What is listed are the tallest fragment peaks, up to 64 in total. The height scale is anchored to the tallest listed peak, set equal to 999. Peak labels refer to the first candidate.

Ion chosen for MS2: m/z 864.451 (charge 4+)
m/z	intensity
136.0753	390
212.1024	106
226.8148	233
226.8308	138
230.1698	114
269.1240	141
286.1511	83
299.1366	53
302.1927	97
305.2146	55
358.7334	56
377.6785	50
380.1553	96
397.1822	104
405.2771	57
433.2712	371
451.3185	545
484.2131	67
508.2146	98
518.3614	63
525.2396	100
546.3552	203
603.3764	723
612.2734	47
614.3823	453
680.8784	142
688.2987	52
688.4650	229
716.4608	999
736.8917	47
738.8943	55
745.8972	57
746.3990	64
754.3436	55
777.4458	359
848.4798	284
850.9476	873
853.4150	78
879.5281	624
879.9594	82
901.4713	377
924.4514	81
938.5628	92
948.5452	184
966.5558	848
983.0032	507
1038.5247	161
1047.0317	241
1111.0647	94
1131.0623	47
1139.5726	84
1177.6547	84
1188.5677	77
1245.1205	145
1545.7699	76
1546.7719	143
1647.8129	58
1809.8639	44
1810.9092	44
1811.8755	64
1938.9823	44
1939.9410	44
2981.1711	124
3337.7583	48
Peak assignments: 451.3185 y1 +K[+304.2071]; 614.3823 y2 +Y; 777.4458 y3 +Y; 848.4798 y4 +A; 680.8784 y8(2+); 850.9476 y11(2+) +PQD; 901.4713 y12(2+) +T; 983.0032 y13(2+) +Y; 1047.0317 y14(2+) +Q; 1111.0647 y15(2+) +Q; 1139.5726 y16(2+) +G; 1245.1205 y18(2+) +PN; 433.2712 b1 +[+304.2071]-Q; 546.3552 b2 +I; 603.3764 b3 +G; 716.4608 b4 +I; 879.5281 b5 +Y; 966.5558 b6 +S; 1177.6547 b8 +PN; 1038.5247 y14-NH3(2+); 1131.0623 y16-NH3(2+); 948.5452 b6-H2O; 405.2771 a1; 518.3614 a2; 688.4650 a4; 938.5628 a6; 212.1024 internal-PN; 269.1240 internal-PNG; 286.1511 internal-RE; 299.1366 internal-SPN; 397.1822 internal-PNGQ; 525.2396 internal-PNGQQ; 688.2987 internal-PNGQQY; 754.3436 internal-PQDREQ; 136.0753 imm. Y; 305.2146 cleaved tag
Sequence: [+304.2071]-QIGIYSPNGQQYTPQDREQVAYYK[+304.2071], 99%
Chemical formula: C143[13C]14H238N36[15N]4O47
Theoretical neutral mass: 3453.7814 Da
Intensity explained: 82%
Bonds covered: 17 of 23
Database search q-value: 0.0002
Measured neutral mass: 3453.775 Da
Order not shown by the fragments: P7-N8, P14-D16, R17-V20

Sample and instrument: The proteins underwent trypsin digestion. The peptides were measured on Orbitrap Fusion Lumos.